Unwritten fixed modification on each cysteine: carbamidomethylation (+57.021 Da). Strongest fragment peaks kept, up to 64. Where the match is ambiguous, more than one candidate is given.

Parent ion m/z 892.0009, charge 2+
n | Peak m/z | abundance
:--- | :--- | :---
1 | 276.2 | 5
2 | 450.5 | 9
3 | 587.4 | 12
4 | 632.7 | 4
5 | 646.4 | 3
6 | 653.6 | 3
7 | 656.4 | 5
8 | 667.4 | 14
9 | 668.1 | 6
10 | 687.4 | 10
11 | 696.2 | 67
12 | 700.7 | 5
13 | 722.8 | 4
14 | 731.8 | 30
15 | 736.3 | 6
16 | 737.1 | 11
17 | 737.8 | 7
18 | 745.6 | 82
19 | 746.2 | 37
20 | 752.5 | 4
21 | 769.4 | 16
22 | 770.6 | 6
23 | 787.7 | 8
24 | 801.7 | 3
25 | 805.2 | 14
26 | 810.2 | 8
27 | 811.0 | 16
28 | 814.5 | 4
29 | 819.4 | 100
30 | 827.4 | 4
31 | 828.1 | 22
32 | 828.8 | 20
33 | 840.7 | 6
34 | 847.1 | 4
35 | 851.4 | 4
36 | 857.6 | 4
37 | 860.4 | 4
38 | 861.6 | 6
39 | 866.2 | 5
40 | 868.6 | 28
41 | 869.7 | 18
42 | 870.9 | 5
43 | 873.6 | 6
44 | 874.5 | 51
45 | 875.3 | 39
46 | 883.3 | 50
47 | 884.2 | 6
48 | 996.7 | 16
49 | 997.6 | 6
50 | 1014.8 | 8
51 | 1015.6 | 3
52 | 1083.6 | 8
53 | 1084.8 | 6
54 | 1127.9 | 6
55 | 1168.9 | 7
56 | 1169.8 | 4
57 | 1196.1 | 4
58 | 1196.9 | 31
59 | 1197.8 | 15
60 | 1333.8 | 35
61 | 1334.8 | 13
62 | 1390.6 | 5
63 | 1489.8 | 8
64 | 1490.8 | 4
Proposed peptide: RNNGTLLVQSLHGVFK 0.99
Modifications: none
Theoretical neutral mass: 1781.9901 Da
Precursor error: -1.6 ppm
Residues the ladder does not order: R1-L6
Peak assignments:
450.5	y4
587.4	y5
787.7	y7
1014.8	y9
1127.9	y10
656.4	b6
769.4	b7
868.6	b8
996.7	b9
1083.6	b10
1196.9	b11
1333.8	b12
667.4	b12^2+
696.2	b13^2+
1489.8	b14
745.6	b14^2+
819.4	b15^2+
276.2	y2-H2O
805.2	y15-H2O^2+
752.5	b7-NH3
810.2	b15-H2O^2+
840.7	a8
883.3	parent-H2O^2+
869.7	b8 iso1
1015.6	y9 iso1
1084.8	b10 iso1
1197.8	b11 iso1
1334.8	b12 iso1
1490.8	b14 iso1

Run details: The protease here was trypsin. Instrument = LTQ Orbitrap; fragmentation = CID. MS2 resolution: low (0.5 m/z tolerance).